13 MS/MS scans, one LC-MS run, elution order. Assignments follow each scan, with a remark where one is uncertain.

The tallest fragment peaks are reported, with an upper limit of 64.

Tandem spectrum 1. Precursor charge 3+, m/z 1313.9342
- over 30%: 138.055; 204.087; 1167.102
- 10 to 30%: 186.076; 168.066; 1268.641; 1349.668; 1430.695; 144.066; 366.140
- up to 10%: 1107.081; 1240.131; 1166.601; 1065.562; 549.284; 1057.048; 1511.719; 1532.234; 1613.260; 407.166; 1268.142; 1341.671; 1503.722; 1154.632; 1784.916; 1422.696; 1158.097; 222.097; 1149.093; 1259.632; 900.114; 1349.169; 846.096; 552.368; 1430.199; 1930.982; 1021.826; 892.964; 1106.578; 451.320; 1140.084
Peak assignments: 138.055 -> oxonium HexNAc fragment, 144.066 -> oxonium HexNAc fragment, 168.066 -> oxonium HexNAc-2H2O, 186.076 -> oxonium HexNAc-H2O, 204.087 -> oxonium HexNAc, 366.140 -> oxonium HexHexNAc, 451.320 -> y1, 549.284 -> b2, 552.368 -> y2, 846.096 -> Y2^3, 900.114 -> Y3^3, 1065.562 -> Y0^2, 1154.632 -> y7, 1167.102 -> Y1^2, 1240.131 -> Y1+Fuc^2, 1268.641 -> Y2^2, 1341.671 -> Y2+Fuc^2, 1349.668 -> Y3^2, 1430.695 -> Y4^2, 1511.719 -> Y5^2
Best hit: [+304.2071]-EDALN[+1809.6661]ETRESETK[+304.2071] (high)
Matched intensity: 88% | Source protein: Clusterin (CLU, P10909)

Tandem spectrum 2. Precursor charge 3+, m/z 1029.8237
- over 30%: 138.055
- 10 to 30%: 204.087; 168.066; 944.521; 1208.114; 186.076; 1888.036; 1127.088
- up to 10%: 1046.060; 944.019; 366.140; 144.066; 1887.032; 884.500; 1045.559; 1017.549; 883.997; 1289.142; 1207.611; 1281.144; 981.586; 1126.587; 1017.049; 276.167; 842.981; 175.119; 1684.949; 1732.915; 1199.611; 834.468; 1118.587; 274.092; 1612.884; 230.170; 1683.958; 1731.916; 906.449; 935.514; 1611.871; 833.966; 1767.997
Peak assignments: 138.055 -> oxonium HexNAc fragment, 144.066 -> oxonium HexNAc fragment, 168.066 -> oxonium HexNAc-2H2O, 175.119 -> y1, 186.076 -> oxonium HexNAc-H2O, 204.087 -> oxonium HexNAc, 276.167 -> y2, 366.140 -> oxonium HexHexNAc, 944.019 -> Y1^2, 944.521 -> Y1^2 isotope, 981.586 -> b3, 1017.049 -> Y1+Fuc^2, 1017.549 -> Y1+Fuc^2 isotope, 1045.559 -> Y2^2, 1046.060 -> Y2^2 isotope, 1118.587 -> Y2+Fuc^2, 1126.587 -> Y3^2, 1207.611 -> Y4^2, 1683.958 -> Y0, 1684.949 -> Y0 isotope, 1887.032 -> Y1, 1888.036 -> Y1 isotope
Best hit: [+304.2071]-K[+304.2071]EDALN[+1403.5073]ETR (high)
Matched intensity: 83% | Source protein: Clusterin (CLU, P10909)

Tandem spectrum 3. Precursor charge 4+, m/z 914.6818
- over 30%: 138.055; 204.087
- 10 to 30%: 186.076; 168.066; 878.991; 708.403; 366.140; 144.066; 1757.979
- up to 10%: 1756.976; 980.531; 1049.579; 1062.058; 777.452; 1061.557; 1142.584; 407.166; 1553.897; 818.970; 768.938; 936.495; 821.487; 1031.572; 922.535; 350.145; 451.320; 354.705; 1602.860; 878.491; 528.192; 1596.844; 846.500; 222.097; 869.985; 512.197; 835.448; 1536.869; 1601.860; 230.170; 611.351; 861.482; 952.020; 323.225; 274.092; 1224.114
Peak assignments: 138.055 -> oxonium HexNAc fragment, 144.066 -> oxonium HexNAc fragment, 168.066 -> oxonium HexNAc-2H2O, 186.076 -> oxonium HexNAc-H2O, 204.087 -> oxonium HexNAc, 354.705 -> y3^2, 366.140 -> oxonium HexHexNAc, 451.320 -> y1, 512.197 -> oxonium HexHexNAcFuc, 528.192 -> oxonium Hex2HexNAc, 611.351 -> y2, 708.403 -> y3, 777.452 -> Y0^2, 821.487 -> y4, 846.500 -> b6, 878.991 -> Y1^2, 922.535 -> y5, 952.020 -> Y1+Fuc^2, 980.531 -> Y2^2, 1061.557 -> Y3^2, 1062.058 -> Y3^2 isotope, 1142.584 -> Y4^2, 1553.897 -> Y0, 1756.976 -> Y1, 1757.979 -> Y1 isotope
Best hit: [+304.2071]-GGNVTLPC[+57.0215]K[+304.2071] carrying about 2102 Da of N-glycan of unsettled composition (high)

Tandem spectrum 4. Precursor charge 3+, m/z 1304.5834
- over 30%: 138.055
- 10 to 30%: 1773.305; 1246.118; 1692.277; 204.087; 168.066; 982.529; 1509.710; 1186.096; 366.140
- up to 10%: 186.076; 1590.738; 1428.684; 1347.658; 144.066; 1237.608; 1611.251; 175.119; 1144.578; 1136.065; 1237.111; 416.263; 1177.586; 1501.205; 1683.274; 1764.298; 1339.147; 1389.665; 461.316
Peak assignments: 138.055 -> oxonium HexNAc fragment, 144.066 -> oxonium HexNAc fragment, 168.066 -> oxonium HexNAc-2H2O, 175.119 -> y1, 186.076 -> oxonium HexNAc-H2O, 204.087 -> oxonium HexNAc, 366.140 -> oxonium HexHexNAc, 416.263 -> y3, 461.316 -> b1, 982.529 -> b6, 1144.578 -> Y0^2, 1246.118 -> Y1^2, 1347.658 -> Y2^2, 1428.684 -> Y3^2, 1509.710 -> Y4^2, 1590.738 -> Y5^2
Best hit: [+304.2071]-RGTFTDC[+57.0215]ALAN[+1622.5816]MTEQIR at M+1 (high)
Matched intensity: 74% | Source protein: Collagen alpha-2(VI) chain (COL6A2, P12110)

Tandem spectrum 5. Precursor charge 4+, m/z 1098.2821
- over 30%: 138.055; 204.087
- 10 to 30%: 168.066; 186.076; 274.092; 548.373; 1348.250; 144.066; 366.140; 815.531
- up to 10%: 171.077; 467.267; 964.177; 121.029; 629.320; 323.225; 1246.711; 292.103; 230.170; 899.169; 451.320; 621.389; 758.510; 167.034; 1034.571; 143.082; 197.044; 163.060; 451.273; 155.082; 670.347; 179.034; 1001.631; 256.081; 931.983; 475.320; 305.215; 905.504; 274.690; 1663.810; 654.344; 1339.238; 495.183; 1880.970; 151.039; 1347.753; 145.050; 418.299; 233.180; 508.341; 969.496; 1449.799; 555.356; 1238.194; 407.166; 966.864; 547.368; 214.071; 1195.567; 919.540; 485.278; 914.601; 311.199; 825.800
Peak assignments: no ion series assigned
Best hit: none found

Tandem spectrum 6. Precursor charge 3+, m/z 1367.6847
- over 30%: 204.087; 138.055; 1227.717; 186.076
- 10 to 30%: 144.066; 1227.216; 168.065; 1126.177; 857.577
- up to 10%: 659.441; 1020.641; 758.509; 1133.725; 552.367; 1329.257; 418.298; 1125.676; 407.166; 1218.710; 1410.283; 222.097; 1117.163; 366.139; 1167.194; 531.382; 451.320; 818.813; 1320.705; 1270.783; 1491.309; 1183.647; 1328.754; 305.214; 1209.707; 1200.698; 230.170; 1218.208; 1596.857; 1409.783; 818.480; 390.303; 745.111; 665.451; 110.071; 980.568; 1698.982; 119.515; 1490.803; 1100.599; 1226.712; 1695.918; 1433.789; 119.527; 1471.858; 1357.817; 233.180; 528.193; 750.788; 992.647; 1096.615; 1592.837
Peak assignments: 110.071 -> Imm-H, 138.055 -> oxonium HexNAc fragment, 144.066 -> oxonium HexNAc fragment, 168.065 -> oxonium HexNAc-2H2O, 186.076 -> oxonium HexNAc-H2O, 204.087 -> oxonium HexNAc, 305.214 -> whole tag, 366.139 -> oxonium HexHexNAc, 390.303 -> a1, 418.298 -> b1, 451.320 -> y1, 528.193 -> oxonium Hex2HexNAc, 531.382 -> b2, 552.367 -> y2, 659.441 -> b3, 665.451 -> y3, 750.788 -> Y0^3, 758.509 -> b4, 818.480 -> Y1^3, 818.813 -> Y1^3 isotope, 857.577 -> b5, 980.568 -> y6, 992.647 -> a6, 1020.641 -> b6, 1100.599 -> y7-17, 1125.676 -> Y0^2, 1126.177 -> Y0^2 isotope, 1133.725 -> b7, 1227.216 -> Y1^2, 1227.717 -> Y1^2 isotope, 1270.783 -> b8, 1328.754 -> Y2^2, 1329.257 -> Y2^2 isotope, 1357.817 -> b9, 1409.783 -> Y3^2, 1410.283 -> Y3^2 isotope, 1471.858 -> b10, 1490.803 -> Y4^2, 1491.309 -> Y4^2 isotope, 1698.982 -> b12
Best hit: [+304.2071]-LLQVVYLHSNNITK[+304.2071] plus an N-glycan near 1851 Da; its composition is open (high)

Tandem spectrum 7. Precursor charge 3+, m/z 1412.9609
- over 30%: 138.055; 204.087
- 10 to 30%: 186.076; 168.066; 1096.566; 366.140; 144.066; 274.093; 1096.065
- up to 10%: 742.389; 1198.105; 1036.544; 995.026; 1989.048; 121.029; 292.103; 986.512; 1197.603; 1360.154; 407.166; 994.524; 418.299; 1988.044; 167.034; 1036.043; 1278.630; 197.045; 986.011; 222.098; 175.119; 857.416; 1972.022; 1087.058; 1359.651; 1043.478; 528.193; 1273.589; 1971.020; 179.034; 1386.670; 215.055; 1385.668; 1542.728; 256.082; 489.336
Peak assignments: 138.055 -> oxonium HexNAc fragment, 144.066 -> oxonium HexNAc fragment, 168.066 -> oxonium HexNAc-2H2O, 175.119 -> y1, 186.076 -> oxonium HexNAc-H2O, 204.087 -> oxonium HexNAc, 274.093 -> oxonium NeuAc-H2O, 292.103 -> oxonium NeuAc, 366.140 -> oxonium HexHexNAc, 418.299 -> b1, 489.336 -> b2, 528.193 -> oxonium Hex2HexNAc, 742.389 -> y5, 857.416 -> y6, 994.524 -> Y0^2, 995.026 -> Y0^2 isotope, 1043.478 -> y8, 1096.065 -> Y1^2, 1096.566 -> Y1^2 isotope, 1197.603 -> Y2^2, 1198.105 -> Y2^2 isotope, 1278.630 -> Y3^2, 1359.651 -> Y4^2, 1360.154 -> Y4^2 isotope, 1385.668 -> y11, 1386.670 -> y11 isotope, 1988.044 -> Y0, 1989.048 -> Y0 isotope
Best hit: [+304.2071]-LANLTQGEDQYYLR plus an N-glycan near 2247 Da; its composition is open, taking the precursor as the M+2 isotope peak (high)

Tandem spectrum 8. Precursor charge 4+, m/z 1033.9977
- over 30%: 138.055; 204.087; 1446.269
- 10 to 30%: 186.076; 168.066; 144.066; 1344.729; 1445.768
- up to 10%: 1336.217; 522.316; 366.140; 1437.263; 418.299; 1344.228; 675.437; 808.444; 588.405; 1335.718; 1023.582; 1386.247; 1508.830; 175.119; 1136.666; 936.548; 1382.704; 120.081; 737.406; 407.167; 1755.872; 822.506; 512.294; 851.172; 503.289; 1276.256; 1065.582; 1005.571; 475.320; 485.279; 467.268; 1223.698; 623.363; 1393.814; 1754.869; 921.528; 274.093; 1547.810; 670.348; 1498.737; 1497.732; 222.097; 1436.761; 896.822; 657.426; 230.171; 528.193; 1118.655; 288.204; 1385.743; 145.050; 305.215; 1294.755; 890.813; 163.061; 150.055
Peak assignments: 120.081 -> Imm-F, 138.055 -> oxonium HexNAc fragment, 144.066 -> oxonium HexNAc fragment, 168.066 -> oxonium HexNAc-2H2O, 175.119 -> y1, 186.076 -> oxonium HexNAc-H2O, 204.087 -> oxonium HexNAc, 288.204 -> y2, 305.215 -> whole tag, 366.140 -> oxonium HexHexNAc, 418.299 -> b1, 475.320 -> b2, 522.316 -> y4, 528.193 -> oxonium Hex2HexNAc, 588.405 -> b3, 623.363 -> y5, 657.426 -> b4-18, 675.437 -> b4, 737.406 -> y6, 808.444 -> y7, 822.506 -> b5, 921.528 -> y8, 936.548 -> b6, 1005.571 -> b7-18, 1023.582 -> b7, 1065.582 -> y10, 1118.655 -> b8-18, 1136.666 -> b8, 1223.698 -> b9, 1344.228 -> Y0^2, 1344.729 -> Y0^2 isotope, 1393.814 -> b11, 1445.768 -> Y1^2, 1446.269 -> Y1^2 isotope, 1508.830 -> b12
Best hit: [+304.2071]-LGLSFNSISAVDNGSLANTPHLR plus an N-glycan near 1445 Da; its composition is open, taking the precursor as the M+1 isotope peak (high)

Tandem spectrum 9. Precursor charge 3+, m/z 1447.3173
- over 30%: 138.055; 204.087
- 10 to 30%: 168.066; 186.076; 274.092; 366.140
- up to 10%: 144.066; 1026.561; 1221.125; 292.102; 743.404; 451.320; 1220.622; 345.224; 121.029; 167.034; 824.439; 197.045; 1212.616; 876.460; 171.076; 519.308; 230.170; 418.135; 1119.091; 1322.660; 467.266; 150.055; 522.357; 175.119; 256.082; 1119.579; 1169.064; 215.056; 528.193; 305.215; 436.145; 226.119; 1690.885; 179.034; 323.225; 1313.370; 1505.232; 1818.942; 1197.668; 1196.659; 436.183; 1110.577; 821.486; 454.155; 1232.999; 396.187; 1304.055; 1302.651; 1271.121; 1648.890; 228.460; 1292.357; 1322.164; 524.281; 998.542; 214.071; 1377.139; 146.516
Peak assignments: 138.055 -> oxonium HexNAc fragment, 144.066 -> oxonium HexNAc fragment, 168.066 -> oxonium HexNAc-2H2O, 186.076 -> oxonium HexNAc-H2O, 204.087 -> oxonium HexNAc, 305.215 -> whole tag, 366.140 -> oxonium HexHexNAc, 451.320 -> y1, 519.308 -> b2, 522.357 -> y2, 528.193 -> oxonium Hex2HexNAc, 876.460 -> b5, 1119.091 -> Y0^2, 1220.622 -> Y1^2, 1221.125 -> Y1^2 isotope, 1322.164 -> Y2^2, 1322.660 -> Y2^2 isotope
Best hit: [+304.2071]-VDLEDFENNTAYAK[+304.2071], glycosylated (about 2102 Da of glycan, composition uncertain), taking the precursor as the M+1 isotope peak (high)

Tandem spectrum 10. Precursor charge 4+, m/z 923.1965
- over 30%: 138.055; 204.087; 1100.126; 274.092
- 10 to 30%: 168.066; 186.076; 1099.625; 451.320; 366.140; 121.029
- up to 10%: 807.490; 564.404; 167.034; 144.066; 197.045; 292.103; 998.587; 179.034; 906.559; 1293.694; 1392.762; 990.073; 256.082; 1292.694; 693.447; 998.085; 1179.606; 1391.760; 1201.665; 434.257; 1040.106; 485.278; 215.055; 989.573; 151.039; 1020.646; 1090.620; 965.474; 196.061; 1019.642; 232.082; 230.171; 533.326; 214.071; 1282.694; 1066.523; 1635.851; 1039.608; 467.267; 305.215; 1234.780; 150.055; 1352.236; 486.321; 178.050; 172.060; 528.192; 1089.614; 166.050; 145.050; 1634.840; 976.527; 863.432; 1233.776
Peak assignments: 138.055 -> oxonium HexNAc fragment, 144.066 -> oxonium HexNAc fragment, 168.066 -> oxonium HexNAc-2H2O, 186.076 -> oxonium HexNAc-H2O, 204.087 -> oxonium HexNAc, 274.092 -> oxonium NeuAc-H2O, 292.103 -> oxonium NeuAc, 305.215 -> whole tag, 366.140 -> oxonium HexHexNAc, 434.257 -> b1, 451.320 -> y1, 528.192 -> oxonium Hex2HexNAc, 533.326 -> b2, 564.404 -> y2, 693.447 -> y3, 807.490 -> y4, 906.559 -> y5, 976.527 -> b6, 998.085 -> Y0^2, 998.587 -> Y0^2 isotope, 1019.642 -> y6, 1020.646 -> y6 isotope, 1089.614 -> b7, 1099.625 -> Y1^2, 1100.126 -> Y1^2 isotope, 1233.776 -> y8, 1234.780 -> y8 isotope
Best hit: [+304.2071]-EVNDTLLVNELK[+304.2071] plus an N-glycan near 1695 Da; its composition is open (high)

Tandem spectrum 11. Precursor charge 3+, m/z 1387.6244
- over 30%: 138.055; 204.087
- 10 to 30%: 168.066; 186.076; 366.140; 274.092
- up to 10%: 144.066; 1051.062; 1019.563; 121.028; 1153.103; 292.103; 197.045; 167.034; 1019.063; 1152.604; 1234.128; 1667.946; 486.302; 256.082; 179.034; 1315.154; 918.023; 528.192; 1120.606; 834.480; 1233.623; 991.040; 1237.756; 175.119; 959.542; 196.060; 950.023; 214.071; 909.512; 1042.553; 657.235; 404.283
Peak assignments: 138.055 -> oxonium HexNAc fragment, 144.066 -> oxonium HexNAc fragment, 168.066 -> oxonium HexNAc-2H2O, 175.119 -> y1, 186.076 -> oxonium HexNAc-H2O, 204.087 -> oxonium HexNAc, 274.092 -> oxonium NeuAc-H2O, 292.103 -> oxonium NeuAc, 366.140 -> oxonium HexHexNAc, 486.302 -> y4, 528.192 -> oxonium Hex2HexNAc, 657.235 -> oxonium HexHexNAcNeuAc, 1051.062 -> Y1^2, 1152.604 -> b8, 1233.623 -> Y3^2, 1234.128 -> Y3^2 isotope
Best hit: [+304.2071]-M[+15.9949]IENGSLSFLPTLR, glycosylated (about 2263 Da of glycan, composition uncertain) (high)

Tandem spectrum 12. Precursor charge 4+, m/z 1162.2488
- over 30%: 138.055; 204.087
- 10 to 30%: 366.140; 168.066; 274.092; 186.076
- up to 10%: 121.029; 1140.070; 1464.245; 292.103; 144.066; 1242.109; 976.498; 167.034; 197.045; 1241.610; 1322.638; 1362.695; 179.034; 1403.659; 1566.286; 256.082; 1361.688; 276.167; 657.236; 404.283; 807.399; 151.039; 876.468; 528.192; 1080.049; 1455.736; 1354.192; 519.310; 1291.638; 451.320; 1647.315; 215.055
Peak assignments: 138.055 -> oxonium HexNAc fragment, 144.066 -> oxonium HexNAc fragment, 168.066 -> oxonium HexNAc-2H2O, 186.076 -> oxonium HexNAc-H2O, 204.087 -> oxonium HexNAc, 274.092 -> oxonium NeuAc-H2O, 276.167 -> y2, 292.103 -> oxonium NeuAc, 366.140 -> oxonium HexHexNAc, 404.283 -> b1, 528.192 -> oxonium Hex2HexNAc, 657.236 -> oxonium HexHexNAcNeuAc, 807.399 -> b4, 1140.070 -> Y1^2, 1241.610 -> Y2^2, 1242.109 -> Y2^2 isotope, 1322.638 -> Y3^2, 1361.688 -> b9, 1362.695 -> b9 isotope, 1403.659 -> Y4^2
Best hit: [+304.2071]-VC[+57.0215]QDC[+57.0215]PLLAPLN[+2569.9046]DTR (high)
Matched intensity: 88% | Source protein: Alpha-2-HS-glycoprotein (AHSG, P02765)

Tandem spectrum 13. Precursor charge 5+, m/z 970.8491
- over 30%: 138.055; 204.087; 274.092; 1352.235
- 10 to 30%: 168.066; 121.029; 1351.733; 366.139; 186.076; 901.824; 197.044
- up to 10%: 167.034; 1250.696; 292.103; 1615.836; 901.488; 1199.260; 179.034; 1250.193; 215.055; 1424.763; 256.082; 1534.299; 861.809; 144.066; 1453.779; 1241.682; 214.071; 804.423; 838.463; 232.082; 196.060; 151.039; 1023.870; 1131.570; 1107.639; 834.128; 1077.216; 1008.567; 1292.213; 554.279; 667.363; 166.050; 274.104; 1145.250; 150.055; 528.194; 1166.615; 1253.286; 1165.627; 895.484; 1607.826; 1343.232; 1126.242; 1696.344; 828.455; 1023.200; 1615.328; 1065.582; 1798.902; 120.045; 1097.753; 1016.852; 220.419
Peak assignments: 138.055 -> oxonium HexNAc fragment, 144.066 -> oxonium HexNAc fragment, 168.066 -> oxonium HexNAc-2H2O, 186.076 -> oxonium HexNAc-H2O, 204.087 -> oxonium HexNAc, 274.092 -> oxonium NeuAc-H2O, 292.103 -> oxonium NeuAc, 366.139 -> oxonium HexHexNAc, 528.194 -> oxonium Hex2HexNAc, 554.279 -> y4, 667.363 -> y5, 804.423 -> y6, 838.463 -> b5, 895.484 -> b6, 901.488 -> Y1^3, 901.824 -> Y1^3 isotope, 1008.567 -> b7, 1023.200 -> Y3^3, 1077.216 -> Y4^3, 1107.639 -> b8, 1165.627 -> y9, 1250.193 -> Y0^2, 1250.696 -> Y0^2 isotope, 1351.733 -> Y1^2, 1352.235 -> Y1^2 isotope, 1424.763 -> Y1+Fuc^2, 1534.299 -> Y3^2, 1615.328 -> Y4^2, 1615.836 -> Y4^2 isotope, 1696.344 -> Y5^2
Best hit: [+304.2071]-LGSFEGLVN[+2350.8304]LTFIHLQHNR (high)
Matched intensity: 75% | Source protein: Lumican (LUM, P51884)

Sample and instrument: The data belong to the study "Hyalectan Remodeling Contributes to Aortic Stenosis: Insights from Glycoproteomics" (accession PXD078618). Species of origin: Homo sapiens. Sample conditions: material: aortic valve leaflet; extract: guanidine HCl extract, glycopeptide enriched (HILIC-Z); multiplexed groups: control valve, noncalcified and calcified regions of diseased valve, pooled reference. The proteins had been digested by trypsin. Fragmentation was carried out by HCD, with Orbitrap Ascend as the instrument.